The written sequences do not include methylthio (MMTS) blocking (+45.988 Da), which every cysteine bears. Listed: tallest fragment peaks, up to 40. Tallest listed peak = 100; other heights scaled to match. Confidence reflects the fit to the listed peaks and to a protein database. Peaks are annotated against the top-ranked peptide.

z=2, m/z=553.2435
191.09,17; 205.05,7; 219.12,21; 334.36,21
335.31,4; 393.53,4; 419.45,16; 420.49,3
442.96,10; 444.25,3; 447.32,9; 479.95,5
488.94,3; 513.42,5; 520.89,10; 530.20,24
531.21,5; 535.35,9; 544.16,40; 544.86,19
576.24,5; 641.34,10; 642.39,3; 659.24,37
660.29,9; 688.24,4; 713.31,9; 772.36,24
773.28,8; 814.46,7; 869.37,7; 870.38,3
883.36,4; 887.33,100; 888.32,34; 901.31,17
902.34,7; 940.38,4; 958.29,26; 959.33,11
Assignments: y2 +GE (205.05), y5 +HTS (530.20), y6 +E (659.24), y7 +I (772.36), y8 +D (887.33), y8++ (444.25), b2 +FA (219.12), b4 +DI (447.32), b5 +E (576.24), b6 +H (713.31), b7 +T (814.46), b8 +S (901.31), y8-H2O (869.37), b8-H2O (883.36), a2 (191.09), y9 or b9 (958.29), prec-H2O++ (544.16), y5 iso1 (531.21), y6 iso1 (660.29), y7 iso1 (773.28), y8-H2O iso1 (870.38), y8 iso1 (888.32), b8 iso1 (902.34)
ID: FADIEHTSGE
Conf.: very strong
Theoretical neutral mass: 1104.4724 Da
Matched intensity: 75%
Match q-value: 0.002
Species: Bemisia tabaci
Observed mass: 1104.472 Da
Peptide ends: one end was not made by the enzyme
Residues the ladder does not order: F1-A2, G9-E10

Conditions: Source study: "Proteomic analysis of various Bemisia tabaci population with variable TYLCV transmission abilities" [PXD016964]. Sample: Bemisia tabaci. Conditions of this sample: material: whole adult insects; medium: cotton seedlings. The digestion used trypsin. Data were collected on LTQ Orbitrap Velos. Fragment masses are of low resolution, good to about 0.5 m/z.